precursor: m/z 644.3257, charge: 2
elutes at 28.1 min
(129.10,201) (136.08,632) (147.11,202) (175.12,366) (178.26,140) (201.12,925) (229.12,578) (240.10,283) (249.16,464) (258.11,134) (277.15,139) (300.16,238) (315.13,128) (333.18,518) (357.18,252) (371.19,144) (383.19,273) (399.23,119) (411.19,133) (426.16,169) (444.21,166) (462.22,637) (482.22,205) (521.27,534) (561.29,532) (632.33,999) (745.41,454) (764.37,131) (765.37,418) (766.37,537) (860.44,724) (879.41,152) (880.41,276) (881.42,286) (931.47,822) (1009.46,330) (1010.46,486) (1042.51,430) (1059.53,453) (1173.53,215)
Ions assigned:
* 147.11 = y1
* 333.18 = y3
* 462.22 = y4
* 561.29 = y5
* 632.33 = y6
* 745.41 = y7
* 860.44 = y8
* 931.47 = y9
* 1059.53 = y10
* 229.12 = b2
* 357.18 = b3
* 129.10 = y1-H2O
* 1042.51 = y10-NH3
* 521.27 = y10-H2O++
* 411.19 = b4-NH3
* 201.12 = a2
* 240.10 = EQ-H2O internal
* 258.11 = EQ internal
* 300.16 = ADI internal
* 315.13 = QAD internal
* 371.19 = ADIA internal
Sequences that fit:
* VEQADIAVEGEK (confident)
Modifications: none | Chemical formula: C54H90N14O22 | Calculated mass: 1286.6354 Da | Mass error: +1.1 ppm | Cleavages seen: 9 of 11 | Measured neutral mass: 1286.637 Da

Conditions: The sample under study is from Moorella thermoacetica ATCC 39073. Sample conditions: strain: ATCC 39073. Protein digestion was performed with trypsin. Peptides were fragmented with HCD and the spectra were recorded on Orbitrap Fusion Lumos.